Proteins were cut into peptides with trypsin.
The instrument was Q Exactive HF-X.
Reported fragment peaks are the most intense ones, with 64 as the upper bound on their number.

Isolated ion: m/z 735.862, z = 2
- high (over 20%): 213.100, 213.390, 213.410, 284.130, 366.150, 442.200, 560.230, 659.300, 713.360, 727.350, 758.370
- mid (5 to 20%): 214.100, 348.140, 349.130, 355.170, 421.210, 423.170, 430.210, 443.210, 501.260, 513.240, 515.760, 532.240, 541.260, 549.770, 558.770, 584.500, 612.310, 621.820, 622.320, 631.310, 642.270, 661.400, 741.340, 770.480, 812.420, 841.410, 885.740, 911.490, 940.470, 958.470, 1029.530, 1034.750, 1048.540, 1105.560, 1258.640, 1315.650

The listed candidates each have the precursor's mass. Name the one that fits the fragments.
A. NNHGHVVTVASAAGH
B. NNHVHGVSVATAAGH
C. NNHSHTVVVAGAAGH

A
b and y ions with a match: 23 for A, 13 for B and 9 for C.

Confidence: high
Fragment assignments:
| m/z | ion |
|---|---|
| 213.100 | y2 |
| 284.130 | y3 |
| 355.170 | y4 |
| 442.200 | y5 |
| 513.240 | y6 |
| 612.310 | y7 |
| 713.360 | y8 |
| 812.420 | y9 |
| 911.490 | y10 |
| 1048.540 | y11 |
| 1105.560 | y12 |
| 621.820 | y13++ |
| 366.150 | b3 |
| 423.170 | b4 |
| 560.230 | b5 |
| 659.300 | b6 |
| 758.370 | b7 |
| 430.210 | b8++ |
| 958.470 | b9 |
| 1029.530 | b10 |
| 558.770 | b11++ |
| 1258.640 | b13 |
| 1315.650 | b14 |
| 348.140 | b3-H2O |
| 349.130 | b3-NH3 |
| 642.270 | b6-NH3 |
| 741.340 | b7-NH3 |
| 841.410 | b8-H2O |
| 421.210 | b8-H2O++ |
| 940.470 | b9-H2O |
| 549.770 | b11-H2O++ |
| 727.350 | parent-NH3++ |
| 622.320 | y13++ M+1 |